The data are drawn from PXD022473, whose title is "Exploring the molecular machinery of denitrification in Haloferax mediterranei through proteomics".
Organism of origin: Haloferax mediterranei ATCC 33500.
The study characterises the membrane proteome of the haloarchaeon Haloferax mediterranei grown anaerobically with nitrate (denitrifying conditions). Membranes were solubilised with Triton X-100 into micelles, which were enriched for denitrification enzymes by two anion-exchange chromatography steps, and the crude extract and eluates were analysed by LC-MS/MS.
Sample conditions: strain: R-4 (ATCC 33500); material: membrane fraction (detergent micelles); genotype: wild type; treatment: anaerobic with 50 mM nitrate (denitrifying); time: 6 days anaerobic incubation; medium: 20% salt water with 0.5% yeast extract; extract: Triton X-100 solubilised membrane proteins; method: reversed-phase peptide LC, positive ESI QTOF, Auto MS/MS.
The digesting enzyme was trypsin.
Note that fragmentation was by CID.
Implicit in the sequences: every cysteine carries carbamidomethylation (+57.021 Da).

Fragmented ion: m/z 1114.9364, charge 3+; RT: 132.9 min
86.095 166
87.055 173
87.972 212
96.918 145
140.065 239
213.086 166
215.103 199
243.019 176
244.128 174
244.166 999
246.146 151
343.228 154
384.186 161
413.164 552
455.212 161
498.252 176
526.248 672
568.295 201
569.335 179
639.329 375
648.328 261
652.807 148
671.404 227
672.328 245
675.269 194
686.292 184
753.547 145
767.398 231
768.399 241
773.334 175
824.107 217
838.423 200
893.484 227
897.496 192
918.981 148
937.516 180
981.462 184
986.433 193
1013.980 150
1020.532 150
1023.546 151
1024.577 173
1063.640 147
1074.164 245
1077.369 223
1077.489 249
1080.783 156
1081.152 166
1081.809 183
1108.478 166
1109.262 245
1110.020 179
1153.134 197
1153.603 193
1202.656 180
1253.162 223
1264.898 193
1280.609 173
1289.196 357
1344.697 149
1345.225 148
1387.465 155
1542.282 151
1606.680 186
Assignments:
* 244.17 = y2 +PK
* 343.23 = y3 +V
* 671.40 = y6 +NTL
* 1023.55 = y10
* 1024.58 = y20++
* 1153.13 = y22++ +QE
* 1202.66 = y23++ +V
* 1253.16 = y24++ +T
* 413.16 = b4
* 526.25 = b5 +I
* 639.33 = b6 +I
* 767.40 = b7 +Q
* 838.42 = b8 +A
* 1020.53 = b10-H2O
* 498.25 = a5
* 1109.26 = prec-NH3+++
* 455.21 = internal-PDEI
* 568.30 = internal-PDEII
* 86.10 = immonium L/I
* 87.06 = immonium N
ID: APDEIIQATVQEDVDVLGISILSGAHNTLVPK [90%]
Modified residues: none; Chemical formula: C147H244N38O50; Intensity explained: 40%; Bond coverage: 12 of 31; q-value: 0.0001; Taxon: Haloferax mediterranei; Order not shown by the fragments: A1-E4, Q11-E12, D13-L22, S23-H26, N27-L29, P31-K32